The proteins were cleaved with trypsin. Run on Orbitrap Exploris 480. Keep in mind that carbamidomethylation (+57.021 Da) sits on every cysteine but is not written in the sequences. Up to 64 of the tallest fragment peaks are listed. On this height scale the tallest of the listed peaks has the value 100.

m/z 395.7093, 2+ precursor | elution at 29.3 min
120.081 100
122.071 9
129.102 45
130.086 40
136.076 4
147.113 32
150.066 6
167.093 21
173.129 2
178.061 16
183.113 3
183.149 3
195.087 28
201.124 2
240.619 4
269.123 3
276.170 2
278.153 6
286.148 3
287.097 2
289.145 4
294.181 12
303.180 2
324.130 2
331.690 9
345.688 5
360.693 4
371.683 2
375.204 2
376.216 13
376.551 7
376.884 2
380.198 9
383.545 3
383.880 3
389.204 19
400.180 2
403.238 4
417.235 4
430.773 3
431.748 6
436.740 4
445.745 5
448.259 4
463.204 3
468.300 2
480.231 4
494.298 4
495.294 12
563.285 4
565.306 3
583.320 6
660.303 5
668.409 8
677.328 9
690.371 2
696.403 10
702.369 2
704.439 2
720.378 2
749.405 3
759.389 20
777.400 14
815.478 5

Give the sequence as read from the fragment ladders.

The neutral mass of the precursor (m/z 395.7093, 2+) is 789.404 Da.

The y ladder begins at 19.018 (water plus a proton) and is read from the C-terminus:
y1 147.113: +128.095 = K
y2 278.153: +131.040 = M
y4 448.259: +170.106 = a gap that could be A + V, or G + L/I
y5 563.285: +115.026 = D
y6 677.328: +114.043 = N
Mass difference, last y ion to MH+: 113.08 = L/I

Together the steps give LND[170.106]MK, with each open stretch written as its mass. I and L are not distinguished.

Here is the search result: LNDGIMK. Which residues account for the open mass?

GI weighs 170.106, for the gap of 170.106.
The peptide's calculated mass is 789.405 Da.

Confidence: confident
Assigned peaks:
- 129.102: y1-H2O
- 130.086: y1-NH3
- 147.113: y1
- 278.153: y2
- 400.180: b4
- 448.259: y4
- 563.285: y5
- 660.303: y6-NH3
- 677.328: y6